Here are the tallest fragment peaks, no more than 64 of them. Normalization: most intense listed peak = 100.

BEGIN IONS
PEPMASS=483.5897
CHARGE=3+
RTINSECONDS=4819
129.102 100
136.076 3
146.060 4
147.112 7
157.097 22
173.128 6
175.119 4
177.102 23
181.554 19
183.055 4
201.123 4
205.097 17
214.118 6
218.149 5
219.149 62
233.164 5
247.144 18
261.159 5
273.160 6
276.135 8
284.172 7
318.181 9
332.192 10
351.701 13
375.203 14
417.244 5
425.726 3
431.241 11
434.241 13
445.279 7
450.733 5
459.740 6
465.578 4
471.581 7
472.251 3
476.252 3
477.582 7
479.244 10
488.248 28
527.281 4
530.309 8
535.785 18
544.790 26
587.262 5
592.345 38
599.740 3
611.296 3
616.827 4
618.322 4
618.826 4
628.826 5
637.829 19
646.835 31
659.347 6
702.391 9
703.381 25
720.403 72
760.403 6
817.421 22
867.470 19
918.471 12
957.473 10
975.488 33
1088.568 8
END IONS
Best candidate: GVGFLGTGTEVFHK
Match probability: 0.99
Not ruled out: none close
Mods: none | Molecular formula: C67H101N17O19 | Error: +0.9 ppm | Share of listed intensity explained: 64% | Bond coverage: 12 of 13 | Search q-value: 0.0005 | Source protein: Cis-aconitate decarboxylase (Acod1, P54987) | Position in protein: 39-52 | Organism: Mus musculus | Neutral mass: 1447.747 Da | Order not fixed by the main ion series: G1-V2
Matched peaks: 129.10 (a2); 147.11 (y1); 157.10 (b2); 177.10 (GF-CO internal); 205.10 (GF internal); 214.12 (b3); 219.15 (VF-CO internal); 233.16 (FL-CO internal); 247.14 (VF internal); 261.16 (FL internal); 284.17 (y2); 318.18 (GFL internal); 375.20 (GFLG internal); 431.24 (y3); 450.73 (y8-H2O(2+)); 459.74 (y8(2+)); 477.58 (precursor-H2O(3+)); 479.24 (y9-H2O(2+)); 488.25 (y9(2+)); 530.31 (y4); 535.79 (y10-H2O(2+)); 544.79 (y10(2+)); 618.32 (y11(2+)); 618.83 (y11(2+) iso1); 637.83 (y12-H2O(2+)); 646.84 (y12(2+)); 659.35 (y5); 760.40 (y6); 817.42 (y7); 918.47 (y8); 957.47 (y9-H2O); 975.49 (y9); 1088.57 (y10)

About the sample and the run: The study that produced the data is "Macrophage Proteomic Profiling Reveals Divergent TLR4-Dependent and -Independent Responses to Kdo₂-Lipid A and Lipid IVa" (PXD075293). This sample is of Mus musculus origin. Sample details: strain: immortalized bone-marrow-derived macrophages (iBMDM); material: cells; genotype: wild type; treatment: Pam3CSK4 priming then transfected Kdo2-lipid A (double stimulation); time: 6 h priming then 24 h transfection. Digestion: trypsin. Note that the data were acquired on LTQ Orbitrap Elite with HCD fragmentation.